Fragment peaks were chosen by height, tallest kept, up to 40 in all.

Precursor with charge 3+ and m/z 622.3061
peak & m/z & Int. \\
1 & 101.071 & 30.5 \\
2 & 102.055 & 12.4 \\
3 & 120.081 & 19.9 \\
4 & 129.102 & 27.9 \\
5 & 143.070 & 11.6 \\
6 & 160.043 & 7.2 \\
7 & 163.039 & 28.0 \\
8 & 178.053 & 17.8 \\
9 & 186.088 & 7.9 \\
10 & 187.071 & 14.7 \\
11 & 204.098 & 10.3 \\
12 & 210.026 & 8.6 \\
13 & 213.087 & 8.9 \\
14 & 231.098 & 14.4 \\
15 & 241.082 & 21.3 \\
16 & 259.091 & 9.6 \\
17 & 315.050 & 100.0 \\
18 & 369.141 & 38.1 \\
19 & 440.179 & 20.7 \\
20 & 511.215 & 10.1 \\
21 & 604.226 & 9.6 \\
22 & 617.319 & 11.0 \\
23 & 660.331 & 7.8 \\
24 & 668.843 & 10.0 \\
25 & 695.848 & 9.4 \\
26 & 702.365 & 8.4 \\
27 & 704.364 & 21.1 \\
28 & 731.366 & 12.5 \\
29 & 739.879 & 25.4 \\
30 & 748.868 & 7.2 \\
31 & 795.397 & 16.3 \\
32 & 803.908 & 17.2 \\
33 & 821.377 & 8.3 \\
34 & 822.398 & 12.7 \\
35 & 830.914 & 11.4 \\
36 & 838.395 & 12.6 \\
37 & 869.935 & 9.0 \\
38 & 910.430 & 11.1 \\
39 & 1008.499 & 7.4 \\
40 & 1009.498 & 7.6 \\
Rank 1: EEQAAAEKAVTKEEFQG - fairly high, 90%
Molecular formula: C79H125N21O31; Calculated monoisotopic mass: 1863.8850 Da; Precursor mass error: +6.1 ppm; Explained intensity: 59%; Bond coverage: 7 of 16; Neutral mass: 1863.896 Da; Order taken from the database: A6-K8, A9-V10, T11-F15, Q16-G17
Peak labels: 204.10 y2, 838.40 y7, 1008.50 y9, 668.84 y12++, 704.36 y13++, 739.88 y14++, 803.91 y15++, 259.09 b2, 186.09 y2-H2O, 187.07 y2-NH3, 660.33 y12-NH3++, 695.85 y13-NH3++, 731.37 y14-NH3++, 795.40 y15-NH3++, 241.08 b2-H2O, 369.14 b3-H2O, 440.18 b4-H2O, 511.22 b5-H2O, 910.43 b9-H2O, 1009.50 b10-H2O, 748.87 b14-H2O++, 822.40 b15-H2O++, 102.06 a1, 231.10 a2, 101.07 imm Q, 120.08 imm F

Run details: Sample origin: Homo sapiens. Keep in mind that nobody digested this sample with a protease before measuring it. Acquisition instrument: Orbitrap Exploris 480.